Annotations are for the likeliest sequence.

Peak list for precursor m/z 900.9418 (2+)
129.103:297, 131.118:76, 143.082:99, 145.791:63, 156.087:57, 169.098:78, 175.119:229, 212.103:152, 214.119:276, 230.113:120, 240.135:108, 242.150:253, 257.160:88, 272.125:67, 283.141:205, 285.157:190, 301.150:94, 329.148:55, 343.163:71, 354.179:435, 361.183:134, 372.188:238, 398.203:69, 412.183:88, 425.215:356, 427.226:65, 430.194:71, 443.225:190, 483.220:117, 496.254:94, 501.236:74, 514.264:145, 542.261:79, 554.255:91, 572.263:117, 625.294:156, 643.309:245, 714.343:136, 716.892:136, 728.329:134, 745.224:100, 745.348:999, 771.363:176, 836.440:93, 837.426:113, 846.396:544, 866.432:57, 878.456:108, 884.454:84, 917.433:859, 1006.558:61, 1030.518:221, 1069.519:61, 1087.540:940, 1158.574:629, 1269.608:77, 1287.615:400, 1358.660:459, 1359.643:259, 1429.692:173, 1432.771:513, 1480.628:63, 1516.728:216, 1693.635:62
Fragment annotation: b2 (143.08); y1 (175.12); int(AAS-H2O) (212.10); b3 (214.12); int(AAS) (230.11); int(AGI) (242.15); a4 (257.16); int(AAE) (272.13); b4 (285.16); int(AAAS) (301.15); int(AEAG) (329.15); int(AAEA) (343.16); b5-H2O (354.18); y3 (361.18); b5 (372.19); b6-H2O (425.22); b6 (443.23); b7-H2O (496.25); b7 (514.26); b8-H2O (625.29); b8 (643.31); b9 (714.34); y7-NH3 (728.33); y7 (745.35); b10 (771.36); y8 (846.40); b11-H2O (866.43); b11 (884.45); y9 (917.43); y10 (1030.52); y11 (1087.54); y12 (1158.57); y13-H2O (1269.61); y13 (1287.62); y14 (1358.66); y15 (1429.69); y16 (1516.73)
Potential peptides:
  AAAASAAEAGIATPGTEGER (prob. 99%)
Calculated monoisotopic mass: 1799.8650 Da; Mass error: +2.3 ppm; Share of listed intensity explained: 75%; Observed mass: 1799.869 Da

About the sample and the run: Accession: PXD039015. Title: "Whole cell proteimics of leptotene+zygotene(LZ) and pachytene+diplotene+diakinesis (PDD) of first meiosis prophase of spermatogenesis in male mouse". Source organism: Mus musculus. The study asks how L-2-hydroxyglutarate made by the testis-specific lactate dehydrogenase C affects centromeres and heterochromatin during male meiosis. This dataset compares whole-cell proteomes of FACS-sorted leptotene/zygotene cells with pachytene/diplotene/diakinesis germ cells from reporter mouse testes, with five to six replicates per stage. Protein digestion was performed with trypsin. MS2 spectra: HCD, acquired on Q Exactive Plus.